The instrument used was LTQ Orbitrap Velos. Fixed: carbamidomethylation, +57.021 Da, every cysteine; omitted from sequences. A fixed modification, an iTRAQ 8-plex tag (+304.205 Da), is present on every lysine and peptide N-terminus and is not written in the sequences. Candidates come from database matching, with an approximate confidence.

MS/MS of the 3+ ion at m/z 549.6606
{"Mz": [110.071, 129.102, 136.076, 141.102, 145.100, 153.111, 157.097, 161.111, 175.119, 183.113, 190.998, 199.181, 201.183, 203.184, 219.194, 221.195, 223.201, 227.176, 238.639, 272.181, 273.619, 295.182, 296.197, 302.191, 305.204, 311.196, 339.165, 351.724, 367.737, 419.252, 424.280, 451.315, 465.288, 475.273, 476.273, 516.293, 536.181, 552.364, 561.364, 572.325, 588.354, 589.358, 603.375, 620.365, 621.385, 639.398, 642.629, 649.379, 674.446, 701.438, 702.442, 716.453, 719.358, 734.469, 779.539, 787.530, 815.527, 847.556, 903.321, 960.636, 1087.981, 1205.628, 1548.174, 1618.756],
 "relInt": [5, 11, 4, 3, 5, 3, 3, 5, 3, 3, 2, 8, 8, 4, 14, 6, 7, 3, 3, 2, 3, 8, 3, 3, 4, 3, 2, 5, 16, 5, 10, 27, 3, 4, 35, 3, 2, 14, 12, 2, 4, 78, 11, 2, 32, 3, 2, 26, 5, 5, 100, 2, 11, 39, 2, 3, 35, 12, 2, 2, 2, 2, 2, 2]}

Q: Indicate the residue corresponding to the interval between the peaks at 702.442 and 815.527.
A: The peaks are 113.085 apart, matching leucine or isoleucine (L/I) with residue mass 113.084.

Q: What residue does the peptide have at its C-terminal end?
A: K, lysine.

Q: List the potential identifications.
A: NGLLLLS[Phospho]TK (high, 99%)

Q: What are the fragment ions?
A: 451.315 = y1 | 552.364 = y2 | 719.358 = y3 | 419.252 = b1 | 476.273 = b2 | 589.358 = b3 | 702.442 = b4 | 815.527 = b5 | 621.385 = y3-H3PO4 | 311.196 = y3-H3PO4 2+ | 734.469 = y4-H3PO4 | 367.737 = y4-H3PO4 2+ | 847.556 = y5-H3PO4 | 424.280 = y5-H3PO4 2+ | 960.636 = y6-H3PO4 | 572.325 = b3-NH3 | 561.364 = a3 | 674.446 = a4 | 787.530 = a5 | 199.181 = LL-CO internal | 227.176 = LL internal